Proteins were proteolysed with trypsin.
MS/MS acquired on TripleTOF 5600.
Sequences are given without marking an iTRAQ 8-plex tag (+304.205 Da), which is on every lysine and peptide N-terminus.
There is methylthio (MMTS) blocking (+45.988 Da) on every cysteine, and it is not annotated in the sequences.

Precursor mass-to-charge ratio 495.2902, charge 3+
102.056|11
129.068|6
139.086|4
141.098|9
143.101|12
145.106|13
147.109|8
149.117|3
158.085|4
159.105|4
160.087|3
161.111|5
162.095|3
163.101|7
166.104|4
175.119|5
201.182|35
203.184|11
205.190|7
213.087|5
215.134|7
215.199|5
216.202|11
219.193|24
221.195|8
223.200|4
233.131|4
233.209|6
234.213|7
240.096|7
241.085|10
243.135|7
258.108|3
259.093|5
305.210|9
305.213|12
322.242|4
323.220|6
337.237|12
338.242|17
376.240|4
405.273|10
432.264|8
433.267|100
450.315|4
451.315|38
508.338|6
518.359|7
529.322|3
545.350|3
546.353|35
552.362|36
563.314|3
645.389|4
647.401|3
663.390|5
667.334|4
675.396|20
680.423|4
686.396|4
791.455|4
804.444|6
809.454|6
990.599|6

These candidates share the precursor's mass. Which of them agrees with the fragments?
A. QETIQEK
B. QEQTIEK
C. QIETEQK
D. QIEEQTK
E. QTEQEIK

Candidate D. Counting the matched b and y ions gives 2 for A, 2 for B, 5 for C, 8 for D and 2 for E.

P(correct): 0.99
Annotated peaks:
433.267  b1
451.315  y1
552.362  y2
546.353  b2
675.396  b3
405.273  a1
305.210  whole tag
240.096  internal-EQ-H2O
518.359  a2
243.135  internal-IE
804.444  b4
809.454  y4
663.390  y3-NH3
259.093  internal-EE
680.423  y3
791.455  y4-H2O
529.322  b2-NH3
647.401  a3
258.108  internal-EQ